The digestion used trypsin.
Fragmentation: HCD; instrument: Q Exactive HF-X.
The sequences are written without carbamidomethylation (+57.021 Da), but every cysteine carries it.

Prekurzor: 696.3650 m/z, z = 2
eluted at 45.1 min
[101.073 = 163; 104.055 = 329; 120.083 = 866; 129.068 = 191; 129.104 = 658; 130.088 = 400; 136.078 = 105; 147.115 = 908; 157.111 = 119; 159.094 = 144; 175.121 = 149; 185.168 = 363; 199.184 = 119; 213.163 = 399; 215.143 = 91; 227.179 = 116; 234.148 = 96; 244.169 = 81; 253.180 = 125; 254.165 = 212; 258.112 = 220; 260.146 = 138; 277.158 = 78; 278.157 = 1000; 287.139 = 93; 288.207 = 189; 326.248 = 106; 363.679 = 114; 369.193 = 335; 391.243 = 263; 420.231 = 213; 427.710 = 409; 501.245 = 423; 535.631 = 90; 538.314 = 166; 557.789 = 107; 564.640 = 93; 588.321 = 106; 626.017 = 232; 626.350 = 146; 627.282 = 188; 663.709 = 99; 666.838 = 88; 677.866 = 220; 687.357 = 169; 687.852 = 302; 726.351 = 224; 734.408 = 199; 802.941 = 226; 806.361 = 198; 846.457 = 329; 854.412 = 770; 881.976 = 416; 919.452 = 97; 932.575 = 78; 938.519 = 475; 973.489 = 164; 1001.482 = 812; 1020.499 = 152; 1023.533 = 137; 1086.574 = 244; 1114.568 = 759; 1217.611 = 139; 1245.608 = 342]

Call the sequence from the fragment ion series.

The neutral mass is 1390.715 Da for the 2+ precursor at m/z 696.3650.

In the y series, reading runs from the C-terminus and begins at water plus a proton (19.018):
y1 147.115: +128.097 = K
y2 278.157: +131.042 = M
y3 391.243: +113.086 = L/I
y4 538.314: +147.071 = F
y ion 1023.533: +485.219 = a gap, left open
Spacing between the final y ion and MH+: 368.19 = a gap, left open

Take a proton (1.007) as the start and read the b series from the N-terminus:
b2 254.165: +253.158 = a gap (could be P + R, in either order)
b3 369.193: +115.028 = D
b5 627.282: +258.089 = perhaps E + E
b6 726.351: +99.069 = V
b7 854.412: +128.061 = Q
b8 1001.482: +147.070 = F
b9 1114.568: +113.086 = L/I
b10 1245.608: +131.040 = M
Step from the last b ion to MH+ less water: 128.10 = K

Reading, N- to C-terminus: {253.158}D{258.089}VQFLMK (unresolved stretches are given as masses). L is written for L/I.

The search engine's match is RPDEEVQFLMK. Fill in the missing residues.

RP weighs 253.154, for the gap of 253.158.
EE weighs 258.085, for the gap of 258.089.
Whole peptide: calculated 1390.691 Da, measured 1390.715.

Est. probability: 0.99
Explained peaks:
  101.07 imm(Q)
  104.06 imm(M)
  120.08 imm(F)
  129.10 y(1)-H2O
  130.09 y(1)-NH3
  147.12 y(1)
  254.17 b(2)
  260.15 y(2)-H2O
  278.16 y(2)
  363.68 b(6)++
  369.19 b(3)
  391.24 y(3)
  427.71 b(7)++
  501.25 b(8)++
  538.31 y(4)
  557.79 b(9)++
  627.28 b(5)
  687.36 precursor-H2O++
  687.85 precursor-NH3++
  726.35 b(6)
  854.41 b(7)
  973.49 a(8)
  1001.48 b(8)
  1023.53 y(8)
  1086.57 a(9)
  1114.57 b(9)
  1217.61 y(10)-H2O
  1245.61 b(10)